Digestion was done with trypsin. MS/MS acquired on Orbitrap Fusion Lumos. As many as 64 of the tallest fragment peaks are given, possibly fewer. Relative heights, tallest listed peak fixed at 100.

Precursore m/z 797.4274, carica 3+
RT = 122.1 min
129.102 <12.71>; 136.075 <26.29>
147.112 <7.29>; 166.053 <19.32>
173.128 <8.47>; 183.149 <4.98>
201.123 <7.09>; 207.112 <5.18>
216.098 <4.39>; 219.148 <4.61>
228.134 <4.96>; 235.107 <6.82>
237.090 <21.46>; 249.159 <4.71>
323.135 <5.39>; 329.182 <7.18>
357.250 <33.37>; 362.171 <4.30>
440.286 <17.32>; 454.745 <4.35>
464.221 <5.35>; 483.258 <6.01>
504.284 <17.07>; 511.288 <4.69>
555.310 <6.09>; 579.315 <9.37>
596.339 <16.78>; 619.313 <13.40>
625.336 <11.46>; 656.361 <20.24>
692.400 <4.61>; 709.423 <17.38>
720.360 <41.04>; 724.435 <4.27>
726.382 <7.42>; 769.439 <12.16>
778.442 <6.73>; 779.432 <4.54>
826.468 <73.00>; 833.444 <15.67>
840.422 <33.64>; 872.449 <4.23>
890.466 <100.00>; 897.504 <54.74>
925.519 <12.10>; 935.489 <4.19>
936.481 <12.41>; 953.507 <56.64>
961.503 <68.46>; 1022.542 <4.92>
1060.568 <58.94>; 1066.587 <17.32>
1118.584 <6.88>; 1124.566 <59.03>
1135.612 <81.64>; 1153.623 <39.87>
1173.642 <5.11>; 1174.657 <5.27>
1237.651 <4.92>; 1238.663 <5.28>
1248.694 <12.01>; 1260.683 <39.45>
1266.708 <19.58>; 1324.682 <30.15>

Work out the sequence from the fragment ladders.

The precursor appears at m/z 797.4274 with charge 3+; its neutral mass is 2389.260 Da.

y series, reading in from the C-terminus, initial value water plus a proton (19.018):
y1 147.112: +128.094 = K
y3 357.250: +210.138 = a gap that could be L/I + P
y4 504.284: +147.034 = M(+15.99)
y5 619.313: +115.029 = D
y6 720.360: +101.047 = T
y7 833.444: +113.084 = L/I
y8 890.466: +57.022 = G
y9 961.503: +71.037 = A
y10 1124.566: +163.063 = Y
y11 1237.651: +113.085 = L/I
y12 1324.682: +87.031 = S
Step from the last y ion to MH+: 1065.59 = a stretch that the mass alone does not identify

b series, N-terminal end first, starting from the mass of a proton (1.007):
b ion 625.336: +624.329 = a stretch that the mass alone does not identify
b ion 726.382: +101.046 = T
b ion 840.422: +114.040 = N
b ion 953.507: +113.085 = L/I
b ion 1066.587: +113.080 = L/I
b ion 1153.623: +87.036 = S
b ion 1266.708: +113.085 = L/I

What the steps support is [624.329 Da]TNLLSLYAGLTDM[+15.9949][210.138 Da]K; they leave the rest open. I and L are not distinguished.

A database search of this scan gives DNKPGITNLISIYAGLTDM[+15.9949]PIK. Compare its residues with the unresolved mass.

Gap 624.329 -> DNKPGI (624.323)
Gap 210.138 -> PI (210.137)
The peptide's calculated mass is 2389.256 Da.

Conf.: 0.99
Annotation:
ion	m/z
y1-H2O	129.102
immonium Y	136.075
y1	147.112
internal IS-CO	173.128
internal IS	201.123
internal YA-CO	207.112
internal TN	216.098
internal NL	228.134
internal YA	235.107
internal ITN	329.182
y3	357.250
y4-CH4SO	440.286
internal PGITN	483.258
y4	504.284
y5-CH4SO	555.310
internal PGITNL	596.339
y5	619.313
b6	625.336
y6-CH4SO	656.361
y6	720.360
b7	726.382
y8-CH4SO	826.468
y7	833.444
b8	840.422
y8-H2O	872.449
y8	890.466
y9-CH4SO	897.504
b9-H2O	935.489
b9-NH3	936.481
b9	953.507
y9	961.503
y10-CH4SO	1060.568
b10	1066.587
y10	1124.566
b11-H2O	1135.612
b11	1153.623
y11	1237.651
y11 iso1	1238.663
b12-H2O	1248.694
y12-CH4SO	1260.683
b12	1266.708
y12	1324.682